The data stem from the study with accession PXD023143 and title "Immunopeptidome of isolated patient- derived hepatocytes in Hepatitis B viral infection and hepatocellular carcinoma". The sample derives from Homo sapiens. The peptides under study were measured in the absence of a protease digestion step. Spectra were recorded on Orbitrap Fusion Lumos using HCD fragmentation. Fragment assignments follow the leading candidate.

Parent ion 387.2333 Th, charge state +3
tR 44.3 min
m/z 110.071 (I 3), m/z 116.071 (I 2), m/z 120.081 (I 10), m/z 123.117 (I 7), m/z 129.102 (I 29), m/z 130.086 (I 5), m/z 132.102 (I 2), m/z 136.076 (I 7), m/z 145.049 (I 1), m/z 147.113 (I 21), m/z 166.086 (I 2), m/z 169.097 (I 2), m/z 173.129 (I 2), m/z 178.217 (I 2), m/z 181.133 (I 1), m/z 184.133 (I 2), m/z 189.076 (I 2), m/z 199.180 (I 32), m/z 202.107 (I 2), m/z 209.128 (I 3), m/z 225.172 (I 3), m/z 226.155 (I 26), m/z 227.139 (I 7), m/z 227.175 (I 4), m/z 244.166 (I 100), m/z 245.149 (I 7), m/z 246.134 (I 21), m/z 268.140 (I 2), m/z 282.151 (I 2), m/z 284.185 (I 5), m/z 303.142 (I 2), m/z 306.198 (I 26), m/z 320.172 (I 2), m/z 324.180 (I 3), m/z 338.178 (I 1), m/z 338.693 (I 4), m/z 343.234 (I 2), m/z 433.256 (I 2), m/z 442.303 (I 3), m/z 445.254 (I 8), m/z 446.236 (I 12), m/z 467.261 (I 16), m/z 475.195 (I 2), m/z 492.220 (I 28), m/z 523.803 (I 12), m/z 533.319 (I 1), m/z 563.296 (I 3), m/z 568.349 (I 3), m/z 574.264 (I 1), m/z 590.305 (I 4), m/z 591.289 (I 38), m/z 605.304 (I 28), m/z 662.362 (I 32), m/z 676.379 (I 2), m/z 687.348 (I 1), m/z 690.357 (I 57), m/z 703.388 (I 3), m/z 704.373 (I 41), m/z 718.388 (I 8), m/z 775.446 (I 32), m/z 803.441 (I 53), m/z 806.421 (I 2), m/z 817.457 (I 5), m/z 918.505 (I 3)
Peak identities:
147.113: y1 +K
244.166: y2 +P
343.234: y3 +V
442.303: y4 +V
467.261: y8 2+
523.803: y9 2+ +L
227.175: b2 +LL
718.388: b6
817.457: b7 +V
129.102: y1-H2O
130.086: y1-NH3
226.155: y2-H2O
227.139: y2-NH3
199.180: a2
433.256: internal LYR
492.220: internal YRGD
136.076: imm. Y
Rank 1: LLYRGDVVPK
Estimated confidence: near certain
Lower-ranked matches: none close
PTMs: none | Molecular formula: C54H90N14O14 | Calculated monoisotopic mass: 1158.6761 Da | Observed mass: 1158.678 Da | Stretches of unproven order: Y3-D6